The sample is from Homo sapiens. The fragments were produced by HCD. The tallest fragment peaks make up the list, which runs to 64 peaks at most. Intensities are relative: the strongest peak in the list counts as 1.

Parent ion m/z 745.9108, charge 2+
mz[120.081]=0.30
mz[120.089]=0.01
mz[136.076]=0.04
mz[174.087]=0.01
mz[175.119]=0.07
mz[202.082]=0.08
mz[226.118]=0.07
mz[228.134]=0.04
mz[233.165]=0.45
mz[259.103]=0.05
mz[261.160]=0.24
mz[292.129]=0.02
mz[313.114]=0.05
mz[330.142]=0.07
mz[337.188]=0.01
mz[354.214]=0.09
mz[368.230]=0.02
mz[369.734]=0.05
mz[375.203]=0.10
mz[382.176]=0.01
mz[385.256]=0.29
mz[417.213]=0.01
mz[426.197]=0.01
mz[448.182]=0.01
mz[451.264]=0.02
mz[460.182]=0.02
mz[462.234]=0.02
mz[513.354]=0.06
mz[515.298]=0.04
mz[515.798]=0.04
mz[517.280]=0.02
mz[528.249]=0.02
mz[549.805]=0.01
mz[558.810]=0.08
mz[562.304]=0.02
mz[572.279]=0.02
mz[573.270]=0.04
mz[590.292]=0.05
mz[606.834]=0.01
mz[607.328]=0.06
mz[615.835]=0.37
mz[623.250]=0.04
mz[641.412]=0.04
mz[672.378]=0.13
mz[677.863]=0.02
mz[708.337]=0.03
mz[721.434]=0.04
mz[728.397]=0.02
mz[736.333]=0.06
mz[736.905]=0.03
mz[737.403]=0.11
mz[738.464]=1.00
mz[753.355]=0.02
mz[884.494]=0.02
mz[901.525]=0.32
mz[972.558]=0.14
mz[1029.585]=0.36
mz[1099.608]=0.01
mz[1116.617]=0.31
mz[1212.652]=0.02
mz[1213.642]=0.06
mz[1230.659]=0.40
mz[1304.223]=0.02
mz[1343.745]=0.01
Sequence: FLNSGAYPQKPLR - 99%
Mods: none
Molecular formula: C69H107N19O18
Bond coverage: 11 of 12
From protein: SH2 domain-containing protein 4A (SH2D4A, Q9H788)
Position in protein: 294-306
Taxon: Homo sapiens
Order not shown by the fragments: P11-L12
Ion assignments:
120.081  imm F
136.076  imm Y
174.087  int NS-CO
175.119  y1
202.082  int NS
226.118  int PQ
228.134  int LN
233.165  a2
259.103  int NSG
261.160  b2
292.129  int GAY
330.142  int NSGA
354.214  int PQK
368.230  y3-NH3
369.734  y6++
375.203  b3
385.256  y3
451.264  y7++
462.234  b4
513.354  y4
515.298  y9++
515.798  y9++ isotope
517.280  int YPQK
549.805  y10-H2O++
558.810  y10++
572.279  b6-H2O
573.270  b6-NH3
590.292  b6
606.834  y11-H2O++
607.328  y11-NH3++
615.835  y11++
641.412  y5
672.378  y12++
721.434  y6-NH3
736.333  b7-NH3
736.905  precursor-H2O++
737.403  precursor-NH3++
738.464  y6
753.355  b7
884.494  y7-NH3
901.525  y7
972.558  y8
1029.585  y9
1116.617  y10
1212.652  y11-H2O
1213.642  y11-NH3
1230.659  y11
1343.745  y12